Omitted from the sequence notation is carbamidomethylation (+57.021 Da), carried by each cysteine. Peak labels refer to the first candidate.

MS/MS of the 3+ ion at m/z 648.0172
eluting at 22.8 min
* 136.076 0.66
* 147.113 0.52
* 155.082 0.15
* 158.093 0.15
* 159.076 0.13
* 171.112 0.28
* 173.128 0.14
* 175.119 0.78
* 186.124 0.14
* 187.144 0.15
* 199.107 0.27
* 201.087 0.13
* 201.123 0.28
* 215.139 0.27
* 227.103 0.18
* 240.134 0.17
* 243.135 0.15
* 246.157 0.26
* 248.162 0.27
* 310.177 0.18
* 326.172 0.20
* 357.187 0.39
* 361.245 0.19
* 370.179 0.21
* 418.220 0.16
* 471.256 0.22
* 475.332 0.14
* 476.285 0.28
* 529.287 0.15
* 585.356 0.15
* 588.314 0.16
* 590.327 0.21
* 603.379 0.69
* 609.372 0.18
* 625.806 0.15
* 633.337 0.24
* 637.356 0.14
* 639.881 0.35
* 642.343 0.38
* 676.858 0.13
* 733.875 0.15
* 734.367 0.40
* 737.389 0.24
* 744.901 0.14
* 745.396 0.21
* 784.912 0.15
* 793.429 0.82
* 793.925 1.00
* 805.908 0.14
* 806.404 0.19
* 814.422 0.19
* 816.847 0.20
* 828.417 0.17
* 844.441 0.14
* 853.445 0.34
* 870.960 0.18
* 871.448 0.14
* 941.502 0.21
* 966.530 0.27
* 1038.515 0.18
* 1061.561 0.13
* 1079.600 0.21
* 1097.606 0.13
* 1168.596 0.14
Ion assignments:
- y1, 175.12
- y4, 476.29
- y5, 590.33
- y6, 737.39
- y12(2+), 744.90
- y13(2+), 793.43
- y13(3+), 529.29
- b2, 201.09
- b3, 357.19
- b11(2+), 676.86
- b12(2+), 733.88
- y1-NH3, 158.09
- y3-H2O(2+), 186.12
- y13-NH3(2+), 784.91
- precursor-NH3(3+), 642.34
- y12(2+) 13C, 745.40
- y13(2+) 13C, 793.93
Peptide: [Formyl]-TARPPLREQQFNSTIR
Certainty: doubtful, 30%
Competing matches: none

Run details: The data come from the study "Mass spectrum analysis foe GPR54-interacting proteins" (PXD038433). This sample is of Mus musculus origin. Conditions of this sample: strain: RAW264.7; material: macrophage cell line whole-cell lysate; time: 20 minutes; extract: anti-Gpr54 immunoprecipitation, on-bead tryptic digest. Peptides were generated by digestion with trypsin. Note that the data were acquired on Q Exactive with HCD fragmentation.